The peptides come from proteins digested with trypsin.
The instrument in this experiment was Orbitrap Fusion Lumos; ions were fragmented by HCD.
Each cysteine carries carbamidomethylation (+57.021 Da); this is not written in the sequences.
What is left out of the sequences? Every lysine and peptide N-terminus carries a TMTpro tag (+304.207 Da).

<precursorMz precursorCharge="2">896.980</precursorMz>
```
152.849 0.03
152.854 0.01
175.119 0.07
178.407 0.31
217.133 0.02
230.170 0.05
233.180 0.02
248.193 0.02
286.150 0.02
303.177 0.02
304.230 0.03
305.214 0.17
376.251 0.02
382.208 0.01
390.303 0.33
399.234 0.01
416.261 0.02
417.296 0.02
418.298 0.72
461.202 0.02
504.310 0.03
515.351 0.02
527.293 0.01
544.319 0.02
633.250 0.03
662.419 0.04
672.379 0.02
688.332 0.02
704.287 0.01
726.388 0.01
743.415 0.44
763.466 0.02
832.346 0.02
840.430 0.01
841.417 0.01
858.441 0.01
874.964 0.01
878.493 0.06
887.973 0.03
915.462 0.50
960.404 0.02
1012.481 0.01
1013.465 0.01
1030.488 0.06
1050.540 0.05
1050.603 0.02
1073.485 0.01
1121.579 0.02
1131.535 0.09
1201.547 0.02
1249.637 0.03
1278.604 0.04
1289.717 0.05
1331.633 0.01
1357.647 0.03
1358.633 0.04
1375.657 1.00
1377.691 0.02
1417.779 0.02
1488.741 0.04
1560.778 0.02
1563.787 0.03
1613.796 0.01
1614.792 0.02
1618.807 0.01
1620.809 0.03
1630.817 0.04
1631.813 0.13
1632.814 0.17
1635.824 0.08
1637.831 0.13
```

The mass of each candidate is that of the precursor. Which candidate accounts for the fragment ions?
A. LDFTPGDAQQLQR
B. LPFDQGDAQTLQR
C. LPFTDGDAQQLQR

The peptide is LPFTDGDAQQLQR (C).

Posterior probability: 99%
Annotated peaks:
  175.119 y1
  286.150 y2-NH3
  303.177 y2
  305.214 tag ion
  390.303 a1
  399.234 y3-NH3
  416.261 y3
  418.298 b1
  461.202 int PFTD
  515.351 b2
  527.293 y4-NH3
  544.319 y4
  633.250 int PFTDGD
  662.419 b3
  672.379 y5
  688.332 y12^2+
  726.388 y6-NH3
  743.415 y6
  763.466 b4
  840.430 y7-H2O
  841.417 y7-NH3
  858.441 y7
  878.493 b5
  887.973 parent-H2O^2+
  915.462 y8
  1012.481 y9-H2O
  1013.465 y9-NH3
  1030.488 y9
  1050.540 b7
  1121.579 b8
  1131.535 y10
  1249.637 b9
  1278.604 y11
  1357.647 y12-H2O
  1358.633 y12-NH3
  1375.657 y12
  1377.691 b10